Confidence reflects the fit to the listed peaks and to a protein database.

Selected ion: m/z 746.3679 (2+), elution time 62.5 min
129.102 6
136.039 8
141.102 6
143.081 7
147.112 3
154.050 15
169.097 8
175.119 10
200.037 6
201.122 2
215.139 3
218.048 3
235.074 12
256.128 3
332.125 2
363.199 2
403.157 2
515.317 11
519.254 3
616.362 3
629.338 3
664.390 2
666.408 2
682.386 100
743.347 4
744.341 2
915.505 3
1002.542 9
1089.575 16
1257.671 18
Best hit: SM(+15.99)PASSGLETPVTAK
Reliability: 99%
Next best: -
PTMs: oxidation on M2
Molecular formula: C62H106N16O24S
Theoretical neutral mass: 1490.7287 Da
Mass error: -5.0 ppm
Intensity explained: 34%
Bond coverage: 8 of 14
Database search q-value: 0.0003
From protein: 3-hydroxy-3-methylglutaryl-coenzyme A reductase 2 (HMG2, P12684)
Location: 556-570
Neutral mass: 1490.721 Da
Residues whose order the peaks leave open: S1-M2, G7-E9, P11-A14
Ions assigned: [(129.102, "y1-H2O"), (147.112, "y1"), (201.122, "y2-NH3"), (235.074, "b2"), (256.128, "int. PAS"), (332.125, "b3"), (403.157, "b4"), (515.317, "y5"), (616.362, "y6"), (629.338, "y13^2+"), (915.505, "y9"), (1002.542, "y10"), (1089.575, "y11"), (1257.671, "y13")]

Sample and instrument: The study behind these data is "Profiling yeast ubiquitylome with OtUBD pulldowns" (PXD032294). Species of origin: Saccharomyces cerevisiae. Sample conditions: material: whole cell lysate, affinity pulldown eluate; medium: YPD; time: mid-exponential phase. The protein sample was treated with trypsin for digestion. The mass spectrometer was Q Exactive.